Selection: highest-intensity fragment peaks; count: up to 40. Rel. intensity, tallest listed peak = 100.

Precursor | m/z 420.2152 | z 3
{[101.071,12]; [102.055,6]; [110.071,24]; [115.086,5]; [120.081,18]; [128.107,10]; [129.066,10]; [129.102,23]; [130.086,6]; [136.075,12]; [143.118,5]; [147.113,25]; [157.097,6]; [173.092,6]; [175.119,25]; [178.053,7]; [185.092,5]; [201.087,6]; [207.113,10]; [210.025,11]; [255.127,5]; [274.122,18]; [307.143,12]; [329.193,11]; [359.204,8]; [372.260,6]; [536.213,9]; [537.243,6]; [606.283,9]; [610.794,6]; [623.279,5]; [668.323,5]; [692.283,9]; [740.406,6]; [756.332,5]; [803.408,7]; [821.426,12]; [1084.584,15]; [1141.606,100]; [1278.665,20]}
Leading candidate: GAAELNESDPKK - good
Precursor error: +2.9 ppm | Share of listed intensity explained: 18% | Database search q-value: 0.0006 | Observed mass: 1257.624 Da | Residues the ladder does not order: G1-A2, A3-D9, P10-K11
Matched peaks: y(1) (147.113) | y(3) (372.260) | b(2) (129.066) | y(1)-H2O (129.102) | y(1)-NH3 (130.086) | a(2) (101.071) | immonium E (102.055)

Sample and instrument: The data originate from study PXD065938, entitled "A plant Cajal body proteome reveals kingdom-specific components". Taxon: Nicotiana benthamiana. Conditions of this sample: material: leaf nuclear fractions and isolated Cajal bodies; extract: fluorescence-activated sorted nuclei and particles, crosslink reversed; method: label-free, Orbitrap Exploris 480, top20 HCD; pooled peak list. The protein sample was treated with trypsin for digestion. Where isotope peaks gave a fragment's charge, it was converted to its singly charged m/z.